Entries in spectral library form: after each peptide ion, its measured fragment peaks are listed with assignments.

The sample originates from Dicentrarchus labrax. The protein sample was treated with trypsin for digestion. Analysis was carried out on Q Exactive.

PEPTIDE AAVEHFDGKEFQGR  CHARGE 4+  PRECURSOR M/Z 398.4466
- 110.072 | 664 (imm(H))
- 115.087 | 405 (a2+)
- 117.066 | 71
- 119.049 | 76
- 120.081 | 588 (imm(F))
- 129.102 | 645
- 130.086 | 90
- 136.076 | 999
- 143.082 | 141 (b2+)
- 143.118 | 326
- 147.113 | 102
- 158.092 | 100 (y1-NH3+)
- 165.102 | 58
- 166.061 | 59
- 171.113 | 92
- 175.119 | 354 (y1+)
- 185.165 | 77
- 186.124 | 109
- 199.180 | 269
- 201.123 | 139
- 207.112 | 271
- 221.103 | 111
- 223.108 | 105
- 227.175 | 121
- 232.140 | 150 (y2+)
- 235.107 | 198
- 249.098 | 286
- 257.139 | 99
- 267.109 | 158
- 283.143 | 92
- 285.134 | 150
- 343.172 | 65 (y3-NH3+)
- 360.199 | 169 (y3+)
- 366.177 | 104 (int VEH)
- 400.161 | 75 (int HFD)
- 401.215 | 63
- 409.219 | 100
- 411.218 | 119 (y7++)
- 423.263 | 62
- 464.228 | 290
- 497.801 | 68
- 498.267 | 176
- 507.268 | 485 (y4+)
- 511.194 | 62
- 517.309 | 59
- 518.313 | 67
- 520.287 | 62
- 522.315 | 80
- 542.265 | 118 (y9++)
- 547.336 | 85
- 563.297 | 469
- 569.303 | 411
- 584.284 | 97
- 610.794 | 110 (y10++)
- 618.300 | 81 (y5-H2O+)
- 634.335 | 232
- 636.310 | 441 (y5+)
- 675.316 | 66 (y11++)
- 682.386 | 58
- 699.311 | 71
- 736.309 | 129
- 821.426 | 130 (y7+)
- 936.453 | 166 (y8+)
- 1083.524 | 127 (y9+)
Probability: 0.99

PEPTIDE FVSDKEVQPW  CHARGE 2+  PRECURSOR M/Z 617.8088
- 86.097 | 66
- 101.071 | 140 (imm(Q))
- 120.081 | 542 (imm(F))
- 129.102 | 93
- 133.043 | 49
- 136.076 | 397
- 141.102 | 30
- 158.092 | 30
- 169.097 | 26
- 175.119 | 176
- 178.064 | 32
- 181.097 | 290
- 188.070 | 82
- 195.113 | 26
- 205.097 | 177 (y1+)
- 207.113 | 50
- 219.149 | 450 (a2+)
- 228.134 | 40
- 247.144 | 103 (b2+)
- 256.144 | 24
- 289.096 | 67
- 290.145 | 30
- 296.106 | 39
- 302.149 | 999 (y2+)
- 307.074 | 47
- 324.101 | 115
- 331.161 | 40 (int SDK)
- 355.160 | 28
- 359.240 | 33
- 402.180 | 29
- 412.197 | 39 (y3-H2O+)
- 420.187 | 25
- 437.214 | 65
- 442.192 | 79
- 452.159 | 53
- 460.203 | 59 (int SDKE)
- 468.245 | 28
- 485.271 | 29 (int KEVQ)
- 487.298 | 44
- 508.251 | 156
- 541.262 | 26
- 558.335 | 102
- 559.271 | 77
- 571.235 | 50
- 577.298 | 32 (b5+)
- 646.873 | 29
- 652.293 | 25
- 669.321 | 26
- 670.303 | 65
- 671.313 | 299
- 673.361 | 70
- 687.329 | 111
- 706.339 | 64 (b6+)
- 744.398 | 87
- 777.922 | 279
- 784.397 | 195
- 805.408 | 65 (b7+)
- 815.437 | 30
- 894.441 | 28
- 895.429 | 74
- 912.455 | 223
- 933.468 | 69 (b8+)
- 988.471 | 43 (y8+)
- 1072.487 | 31
Probability: 0.99

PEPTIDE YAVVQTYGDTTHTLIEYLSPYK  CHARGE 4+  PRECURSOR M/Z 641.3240
- 183.113 | 231
- 185.092 | 132
- 185.165 | 199
- 199.144 | 105
- 199.180 | 540
- 200.139 | 999
- 201.123 | 203
- 207.113 | 500 (a2+)
- 224.103 | 167
- 228.134 | 677
- 229.119 | 114
- 233.129 | 182
- 235.108 | 712 (b2+)
- 237.123 | 171
- 242.113 | 188
- 244.093 | 106
- 258.145 | 140
- 261.123 | 135
- 286.140 | 236
- 289.155 | 136
- 309.159 | 130
- 310.176 | 235 (y2+)
- 311.171 | 107
- 327.203 | 244 (int VVQ)
- 334.176 | 533 (b3+)
- 336.154 | 112
- 381.213 | 125
- 405.250 | 138 (a4+)
- 407.229 | 987 (y3+)
- 433.244 | 183 (b4+)
- 490.287 | 140
- 494.261 | 781 (y4+)
- 530.308 | 140
- 561.301 | 111 (b5+)
- 607.344 | 197 (y5+)
- 617.236 | 114
- 633.319 | 177
- 644.340 | 107 (b6-H2O+)
- 658.368 | 127
- 672.290 | 108
- 673.306 | 120
- 726.342 | 113
- 730.325 | 134
- 745.428 | 172
- 761.380 | 164
- 770.406 | 292 (y6+)
- 829.393 | 110
- 843.403 | 177
- 869.434 | 109 (y15++)
- 899.449 | 226 (y7+)
- 918.483 | 554
- 942.473 | 202
- 956.497 | 129
- 974.440 | 129
- 1012.535 | 162 (y8+)
- 1033.508 | 303
- 1054.383 | 295
- 1055.557 | 128
- 1056.520 | 173 (y18-H2O++)
- 1126.621 | 110
- 1145.546 | 109
- 1162.565 | 105
- 1169.603 | 173
- 1226.665 | 194 (y10+)
Probability: 0.99

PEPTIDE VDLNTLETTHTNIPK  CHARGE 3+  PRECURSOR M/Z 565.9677
- 120.081 | 694
- 127.087 | 85
- 129.102 | 482 (y1-H2O+)
- 130.086 | 204 (y1-NH3+)
- 133.043 | 82
- 136.076 | 550
- 143.081 | 72
- 143.118 | 182
- 147.113 | 403 (y1+)
- 159.076 | 94
- 169.097 | 346
- 171.076 | 91
- 173.128 | 140
- 175.119 | 347
- 183.113 | 140
- 187.108 | 360 (a2+)
- 187.144 | 134
- 198.087 | 95
- 201.123 | 336
- 211.144 | 79
- 215.102 | 577 (b2+)
- 215.139 | 122
- 216.098 | 116
- 226.155 | 185 (y2-H2O+)
- 228.134 | 161
- 229.118 | 101
- 237.123 | 521
- 244.165 | 999 (y2+)
- 249.673 | 97
- 270.145 | 78
- 279.134 | 166
- 288.203 | 112
- 311.171 | 147 (int LNT-H2O)
- 329.181 | 151 (int LNT)
- 370.150 | 72
- 401.287 | 151
- 440.225 | 124
- 498.339 | 428
- 523.263 | 83
- 541.273 | 105
- 542.263 | 116
- 555.252 | 74
- 572.339 | 129 (y5+)
- 586.334 | 123
- 668.333 | 105
- 709.397 | 102 (y6+)
- 716.871 | 132
- 777.841 | 103
- 779.362 | 71
- 791.344 | 93
- 797.379 | 212
- 803.365 | 119
- 810.443 | 133 (y7+)
- 853.409 | 122
- 898.426 | 71
- 907.355 | 126
- 910.464 | 80
- 911.495 | 264 (y8+)
- 1016.472 | 161
- 1022.523 | 80 (y9-H2O+)
- 1025.503 | 224
- 1040.533 | 280 (y9+)
- 1153.621 | 111 (y10+)
- 1173.546 | 80
Probability: 0.99